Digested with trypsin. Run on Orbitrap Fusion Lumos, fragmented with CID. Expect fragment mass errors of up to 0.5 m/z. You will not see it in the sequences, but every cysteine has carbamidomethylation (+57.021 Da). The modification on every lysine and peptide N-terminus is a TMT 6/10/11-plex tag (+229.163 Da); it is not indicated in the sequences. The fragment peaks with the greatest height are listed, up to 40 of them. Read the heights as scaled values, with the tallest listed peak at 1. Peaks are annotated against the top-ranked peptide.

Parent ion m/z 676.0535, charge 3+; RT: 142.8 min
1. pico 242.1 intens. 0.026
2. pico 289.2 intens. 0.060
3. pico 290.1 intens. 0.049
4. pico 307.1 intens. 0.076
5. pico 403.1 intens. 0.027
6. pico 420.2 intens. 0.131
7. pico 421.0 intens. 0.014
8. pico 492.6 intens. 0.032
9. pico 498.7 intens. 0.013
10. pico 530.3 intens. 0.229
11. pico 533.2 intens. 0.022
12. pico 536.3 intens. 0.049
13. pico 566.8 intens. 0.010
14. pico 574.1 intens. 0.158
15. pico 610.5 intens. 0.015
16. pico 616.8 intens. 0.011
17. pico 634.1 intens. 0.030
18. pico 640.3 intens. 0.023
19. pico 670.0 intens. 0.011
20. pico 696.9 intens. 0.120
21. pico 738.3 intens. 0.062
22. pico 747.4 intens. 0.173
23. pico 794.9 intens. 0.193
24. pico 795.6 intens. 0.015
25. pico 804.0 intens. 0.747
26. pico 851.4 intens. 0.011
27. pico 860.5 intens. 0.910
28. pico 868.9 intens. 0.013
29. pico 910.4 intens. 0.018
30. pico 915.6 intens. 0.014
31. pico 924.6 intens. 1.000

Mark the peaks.
307.1 [y2], 403.1 [y3-17], 420.2 [y3], 421.0 [y3+i], 533.2 [y4], 640.3 [b7^2], 696.9 [b8^2], 738.3 [b9-18^2], 747.4 [y6], 794.9 [b10-18^2], 804.0 [b10^2], 860.5 [b11^2], 924.6 [b12^2]

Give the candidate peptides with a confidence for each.
- SKPVFDFLTILQC (0.99)

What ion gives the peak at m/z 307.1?
For m/z 307.1, the assignment is y2: the last 2 residues (QC), charge 1+.